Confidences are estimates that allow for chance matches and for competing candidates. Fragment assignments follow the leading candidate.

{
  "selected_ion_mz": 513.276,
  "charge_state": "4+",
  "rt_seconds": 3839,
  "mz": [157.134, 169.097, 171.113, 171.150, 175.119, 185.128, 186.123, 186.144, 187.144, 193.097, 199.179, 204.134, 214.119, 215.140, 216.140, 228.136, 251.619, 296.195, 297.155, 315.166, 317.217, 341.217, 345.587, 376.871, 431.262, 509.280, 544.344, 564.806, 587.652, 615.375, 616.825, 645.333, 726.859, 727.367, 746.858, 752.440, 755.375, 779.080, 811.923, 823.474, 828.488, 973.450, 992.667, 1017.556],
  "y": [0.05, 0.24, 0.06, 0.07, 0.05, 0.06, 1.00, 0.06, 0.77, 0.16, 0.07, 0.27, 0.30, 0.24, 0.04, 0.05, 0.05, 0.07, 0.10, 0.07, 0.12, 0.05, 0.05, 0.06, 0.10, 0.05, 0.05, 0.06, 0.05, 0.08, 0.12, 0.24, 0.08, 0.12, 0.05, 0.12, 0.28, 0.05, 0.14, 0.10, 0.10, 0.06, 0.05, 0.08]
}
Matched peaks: none
Possible identities: no reliable match
Neutral mass: 2049.075 Da

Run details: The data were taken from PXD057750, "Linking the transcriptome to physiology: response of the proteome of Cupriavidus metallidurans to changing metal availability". Species: Cupriavidus metallidurans CH34. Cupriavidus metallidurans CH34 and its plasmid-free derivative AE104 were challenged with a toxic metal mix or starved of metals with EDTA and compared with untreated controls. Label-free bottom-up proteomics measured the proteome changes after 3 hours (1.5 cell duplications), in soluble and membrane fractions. The sample: medium: Tris-buffered mineral salt medium with sodium gluconate. Proteins were proteolysed with trypsin. Setup: Orbitrap Exploris 480, HCD.